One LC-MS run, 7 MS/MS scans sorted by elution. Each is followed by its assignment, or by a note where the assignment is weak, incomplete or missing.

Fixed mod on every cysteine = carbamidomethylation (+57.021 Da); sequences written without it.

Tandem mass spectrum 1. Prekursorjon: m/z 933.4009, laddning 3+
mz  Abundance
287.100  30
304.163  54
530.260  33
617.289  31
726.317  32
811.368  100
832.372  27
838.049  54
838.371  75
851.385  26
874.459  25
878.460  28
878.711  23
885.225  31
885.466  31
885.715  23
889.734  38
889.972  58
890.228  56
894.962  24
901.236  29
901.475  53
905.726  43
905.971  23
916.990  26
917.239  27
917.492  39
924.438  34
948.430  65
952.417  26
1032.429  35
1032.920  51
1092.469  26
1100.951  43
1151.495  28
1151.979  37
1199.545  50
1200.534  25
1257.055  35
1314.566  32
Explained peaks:
y2 +ER	304.16
y4 +PE	530.26
y5 +S	617.29
y7 +GH	811.37
y8 +H	948.43
y10 +NH	1199.55
y11 +D	1314.57
y12(2+) +H	726.32
y14(2+) +LH	851.39
y16(2+) +SD	952.42
y17(2+) +C	1032.43
y18(2+) +H	1100.95
y19(2+) +T	1151.50
b3 +NGD	287.10
Suggested sequence: NGDPLTHCSDLHHDNHHGHSPEER (99%)
Mods: only the fixed ones
Share of listed intensity explained: 38%
Bond coverage: 14 of 23
Order taken from the database: N1-D3, P4-L5, S9-D10, L11-H12, N15-H16, G18-H19, P21-E22, E23-R24

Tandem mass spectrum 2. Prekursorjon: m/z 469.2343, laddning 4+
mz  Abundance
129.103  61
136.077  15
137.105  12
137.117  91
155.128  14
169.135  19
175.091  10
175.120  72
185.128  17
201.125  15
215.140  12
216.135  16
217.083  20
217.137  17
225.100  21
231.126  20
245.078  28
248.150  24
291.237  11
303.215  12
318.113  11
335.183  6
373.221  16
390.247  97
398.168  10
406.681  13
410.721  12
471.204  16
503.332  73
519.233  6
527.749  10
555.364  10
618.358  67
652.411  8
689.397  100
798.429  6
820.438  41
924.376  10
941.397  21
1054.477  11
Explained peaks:
y1 +R	175.12
y2 +K	303.22
y3 +S	390.25
y4 +I	503.33
y5 +D	618.36
y6 +A	689.40
y7 +M	820.44
y7(2+)	410.72
b2 +SK	216.14
b7(2+)	406.68
b8 +E	941.40
b8(2+)	471.20
b9 +L	1054.48
b9(2+)	527.75
y3-NH3	373.22
b3-H2O	335.18
b7-NH3(2+)	398.17
b8-NH3	924.38
b9-NH3(2+)	519.23
int IS	201.13
int SE	217.08
int HS	225.10
int DE	245.08
int MAD	318.11
Suggested sequence: SKHSEQDELMADISKR (55%) / SKHSEQ[+0.9840]NELMADISKR (15%) / SKHSEQN[+0.9840]ELMADISKR (15%)

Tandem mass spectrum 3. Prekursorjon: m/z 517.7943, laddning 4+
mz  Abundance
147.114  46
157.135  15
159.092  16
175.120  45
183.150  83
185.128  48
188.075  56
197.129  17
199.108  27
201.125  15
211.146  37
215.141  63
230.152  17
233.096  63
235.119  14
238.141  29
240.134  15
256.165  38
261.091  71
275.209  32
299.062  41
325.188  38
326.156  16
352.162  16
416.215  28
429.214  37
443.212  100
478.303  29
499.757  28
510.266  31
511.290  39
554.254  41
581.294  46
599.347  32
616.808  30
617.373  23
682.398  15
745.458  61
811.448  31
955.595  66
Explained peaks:
y1 +K	147.11
y2 +K	275.21
y5 +QDV	617.37
y6 +K	745.46
y8 +PI	955.60
y8(2+)	478.30
b2 +ME	261.09
y5-H2O	599.35
a2	233.10
int PLN	325.19
int ATKD	416.22
Suggested sequence: MEIATKDPLNPIKQDVKK (90%)
Mods: none
Share of listed intensity explained: 33%
Bond coverage: 6 of 17
Order taken from the database: M1-E2, I3-N10, P11-I12, Q14-V16

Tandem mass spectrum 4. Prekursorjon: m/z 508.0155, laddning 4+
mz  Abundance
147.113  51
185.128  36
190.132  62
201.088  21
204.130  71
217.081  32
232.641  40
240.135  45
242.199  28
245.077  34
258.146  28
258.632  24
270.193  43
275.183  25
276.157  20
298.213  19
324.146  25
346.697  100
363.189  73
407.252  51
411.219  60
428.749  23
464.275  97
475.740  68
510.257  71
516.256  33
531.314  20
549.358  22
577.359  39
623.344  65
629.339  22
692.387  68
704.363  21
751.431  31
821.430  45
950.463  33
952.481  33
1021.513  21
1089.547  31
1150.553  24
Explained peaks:
y1 +K	147.11
y2 +E	276.16
y3 +S	363.19
y4 +F	510.26
y5 +L	623.34
y6 +K	751.43
b2 +RL	270.19
b3 +H	407.25
b3(2+)	204.13
b4 +G	464.28
b4(2+)	232.64
b5 +L	577.36
b6 +D	692.39
b6(2+)	346.70
b7 +E	821.43
b7(2+)	411.22
b8(2+) +E	475.74
b9 +A	1021.51
b10 +E	1150.55
y2-H2O	258.15
a2	242.20
int EA	201.09
int SE	217.08
int DE	245.08
Suggested sequence: RLHGLDEEAEQKLFSEK (99%)
Mods: none
Share of listed intensity explained: 71%
Bond coverage: 15 of 16
Order taken from the database: R1-L2

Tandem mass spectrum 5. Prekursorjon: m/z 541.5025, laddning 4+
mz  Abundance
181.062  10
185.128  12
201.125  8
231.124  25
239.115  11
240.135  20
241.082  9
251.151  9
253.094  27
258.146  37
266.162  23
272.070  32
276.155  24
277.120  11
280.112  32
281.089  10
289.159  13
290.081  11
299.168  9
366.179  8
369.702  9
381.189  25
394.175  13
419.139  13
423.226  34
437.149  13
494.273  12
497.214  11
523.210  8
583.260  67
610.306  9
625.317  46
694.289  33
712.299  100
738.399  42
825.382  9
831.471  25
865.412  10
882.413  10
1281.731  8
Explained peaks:
y2 +EK	276.16
y3 +F	423.23
y4 +C	583.26
y5 +E	712.30
y6 +L	825.38
y7 +G	882.41
b2 +KH	266.16
b3 +D	381.19
b4 +I	494.27
b5 +M	625.32
b6 +I	738.40
b6(2+)	369.70
y2-H2O	258.15
y5-H2O	694.29
int HD	253.09
int EC-H2O	272.07
int FE	277.12
int EC	290.08
int HDI	366.18
int ECF-H2O	419.14
int ECF	437.15
Suggested sequence: KHDIMIQEN[+0.9840]GNGLECFEK (50%) / KHDIMIQENGN[+0.9840]GLECFEK (40%)

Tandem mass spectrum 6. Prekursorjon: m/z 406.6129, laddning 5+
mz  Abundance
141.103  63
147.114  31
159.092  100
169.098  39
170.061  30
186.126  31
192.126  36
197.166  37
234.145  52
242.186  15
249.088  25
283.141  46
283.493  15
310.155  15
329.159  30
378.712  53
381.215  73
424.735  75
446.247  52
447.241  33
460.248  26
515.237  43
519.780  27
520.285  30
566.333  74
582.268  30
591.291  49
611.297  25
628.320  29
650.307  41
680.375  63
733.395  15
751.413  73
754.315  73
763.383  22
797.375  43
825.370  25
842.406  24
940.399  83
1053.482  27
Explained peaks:
y1 +K	147.11
y2 +S	234.15
y3 +F	381.22
y5 +GK	566.33
y6 +N	680.38
y7 +A	751.41
y8(2+) +P	424.74
y8(3+)	283.49
b2 +KL	242.19
b6(2+)	378.71
b7(2+) +Y	460.25
b9(2+) +FD	591.29
b16(3+)	628.32
y7-H2O	733.40
int PA-CO	141.10
int PA	169.10
int GK	186.13
int PAN	283.14
int GDR	329.16
int WGDR	515.24
int DRYF	582.27
imm. W	159.09
Suggested sequence: KLWGDRYFDPANGKFSK (99%)
Mods: none
Share of listed intensity explained: 61%
Bond coverage: 10 of 16
Order taken from the database: K1-L2, W3-R6, F8-D9, G13-K14

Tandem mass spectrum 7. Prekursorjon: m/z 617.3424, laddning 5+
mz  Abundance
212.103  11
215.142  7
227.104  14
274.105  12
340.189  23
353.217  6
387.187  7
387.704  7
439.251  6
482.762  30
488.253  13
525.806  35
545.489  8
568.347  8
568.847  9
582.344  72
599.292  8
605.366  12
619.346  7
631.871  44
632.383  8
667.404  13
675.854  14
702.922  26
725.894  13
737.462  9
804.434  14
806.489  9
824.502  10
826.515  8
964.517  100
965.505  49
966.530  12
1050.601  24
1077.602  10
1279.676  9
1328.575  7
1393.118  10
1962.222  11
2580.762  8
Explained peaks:
y5	605.37
y8 +PFD	964.52
y8(2+)	482.76
y9 +L	1077.60
y11 +DS	1279.68
y12(2+) +A	675.85
y15(2+) +SAV	804.43
b6	737.46
b7 +S	824.50
b9 +PE	1050.60
b9(2+)	525.81
b10(2+) +L	582.34
b11(2+) +V	631.87
b12(2+) +A	667.40
b13(2+) +A	702.92
b7-H2O	806.49
int EP	227.10
int ADS	274.11
int IEP	340.19
int ADSL	387.19
int PFDK	488.25
Suggested sequence: KRIEPLSPELVAAASAVADSLPFDKQTTK (90%)
Mods: none
Share of listed intensity explained: 71%
Bond coverage: 13 of 28
Order taken from the database: K1-L6, P8-E9, S15-V17, D19-S20, P22-D24, K25-K29

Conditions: Species: Homo sapiens. Experimental condition: material: cultured colon cancer cells; method: Q Exactive LC-MS/MS. Protease used: trypsin. The experiment used HCD for fragmentation.